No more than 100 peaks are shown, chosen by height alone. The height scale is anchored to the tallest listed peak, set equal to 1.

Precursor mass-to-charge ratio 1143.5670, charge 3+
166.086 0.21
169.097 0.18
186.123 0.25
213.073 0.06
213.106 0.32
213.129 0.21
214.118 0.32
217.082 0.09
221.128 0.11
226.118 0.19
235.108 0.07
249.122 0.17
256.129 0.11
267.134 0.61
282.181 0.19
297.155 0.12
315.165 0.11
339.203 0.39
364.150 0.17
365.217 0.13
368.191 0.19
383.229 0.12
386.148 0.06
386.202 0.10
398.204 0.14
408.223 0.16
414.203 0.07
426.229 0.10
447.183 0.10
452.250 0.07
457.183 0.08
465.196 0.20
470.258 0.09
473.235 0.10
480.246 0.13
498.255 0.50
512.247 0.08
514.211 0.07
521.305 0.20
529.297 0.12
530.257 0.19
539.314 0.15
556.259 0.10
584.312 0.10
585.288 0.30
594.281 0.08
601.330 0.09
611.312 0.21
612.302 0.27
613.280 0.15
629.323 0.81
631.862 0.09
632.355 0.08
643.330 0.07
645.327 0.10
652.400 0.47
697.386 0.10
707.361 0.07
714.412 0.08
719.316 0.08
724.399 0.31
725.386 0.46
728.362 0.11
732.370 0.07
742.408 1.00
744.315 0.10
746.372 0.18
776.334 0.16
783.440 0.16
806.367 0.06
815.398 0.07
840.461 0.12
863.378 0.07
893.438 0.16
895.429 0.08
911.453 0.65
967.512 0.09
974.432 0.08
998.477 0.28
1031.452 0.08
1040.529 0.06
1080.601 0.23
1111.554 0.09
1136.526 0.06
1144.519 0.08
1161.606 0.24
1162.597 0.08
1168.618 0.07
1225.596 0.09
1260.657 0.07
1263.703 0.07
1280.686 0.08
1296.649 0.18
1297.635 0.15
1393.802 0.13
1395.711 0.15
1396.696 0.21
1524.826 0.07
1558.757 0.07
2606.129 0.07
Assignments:
214.118	b2 +NV
315.165	b3 +T
386.202	b4 +A
473.235	b5 +S
530.257	b6 +G
629.323	b7 +V
742.408	b8 +I
967.512	b10 +PQ
1080.601	b11 +I
1393.802	b14 +SLI
297.155	b3-18
368.191	b4-18
512.247	b6-18
611.312	b7-18
612.302	b7-17
724.399	b8-18
725.386	b8-17
186.123	a2
601.330	a7
714.412	a8
256.129	int SPA
282.181	int PAL
339.203	int IPQ
364.150	int TDF
383.229	int PALT
386.148	int PCAGG
457.183	int PCAGGA
465.196	int TDFT
498.255	int PALTD
539.314	int PQISL
645.327	int PALTDF
652.400	int PQISLI
Proposed sequence: NVTASGVIPQISLIMGPCAGGAVYSPALTDFTFM [90%]
PTMs: none | Chemical formula: C154H242N36O46S3 | Precursor mass error: -2.2 ppm | Cleavages seen: 10 of 33 | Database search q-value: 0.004 | Protein match: Propionyl-CoA carboxylase beta chain, mitochondrial (PCCB, P05166) | Residues: 183-216 | Neutral mass: 3427.679 Da | Peptide ends: one end was not made by the enzyme

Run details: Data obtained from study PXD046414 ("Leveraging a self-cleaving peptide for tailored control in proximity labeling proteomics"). Source organism: Homo sapiens. The sample: material: cells; extract: streptavidin pull-down of biotinylated proteins. The proteins underwent trypsin digestion. The mass spectrometer was Q Exactive HF. Fragments with a clear isotope pattern were recalculated as singly charged ions.